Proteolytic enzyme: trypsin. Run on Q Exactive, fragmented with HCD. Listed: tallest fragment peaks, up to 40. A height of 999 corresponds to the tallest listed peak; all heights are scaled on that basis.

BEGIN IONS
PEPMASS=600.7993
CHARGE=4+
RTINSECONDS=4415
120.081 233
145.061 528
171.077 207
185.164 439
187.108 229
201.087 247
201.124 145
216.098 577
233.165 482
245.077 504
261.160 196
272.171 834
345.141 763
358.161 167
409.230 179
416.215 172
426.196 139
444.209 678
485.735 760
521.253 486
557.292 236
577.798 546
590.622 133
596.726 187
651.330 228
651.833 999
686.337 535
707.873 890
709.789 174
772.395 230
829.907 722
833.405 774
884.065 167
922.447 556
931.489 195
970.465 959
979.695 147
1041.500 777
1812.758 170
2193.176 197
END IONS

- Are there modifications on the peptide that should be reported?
  No, none to report.

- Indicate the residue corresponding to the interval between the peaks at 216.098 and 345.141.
  Peak-to-peak difference 129.043; matches glutamate (E), residue mass 129.043.

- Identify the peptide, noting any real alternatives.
  SGAEVIGQDELFLAHFNYHPR
Assignment confidence: firm, 99%
Other candidates: none

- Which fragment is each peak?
  120.081 is imm F | 145.061 is b2 | 201.087 is internal-AE | 216.098 is b3 | 233.165 is internal-LF-CO | 245.077 is internal-DE | 261.160 is internal-LF | 272.171 is y2 | 345.141 is b4 | 358.161 is internal-DEL | 409.230 is y3 | 416.215 is a5 | 426.196 is b5-H2O | 444.209 is b5 | 485.735 is y7 2+ | 521.253 is y8 2+ | 557.292 is b6 | 577.798 is y9 2+ | 651.330 is y10 2+ | 686.337 is y5 | 707.873 is y11 2+ | 772.395 is y12 2+ | 829.907 is y13 2+ | 833.405 is y6 | 922.447 is y15 2+ | 970.465 is y7 | 1041.500 is y8

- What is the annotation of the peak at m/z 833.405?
  That peak, m/z 833.405, is y6: the last 6 residues (FNYHPR), charge 1+.

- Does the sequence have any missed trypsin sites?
  Zero missed sites.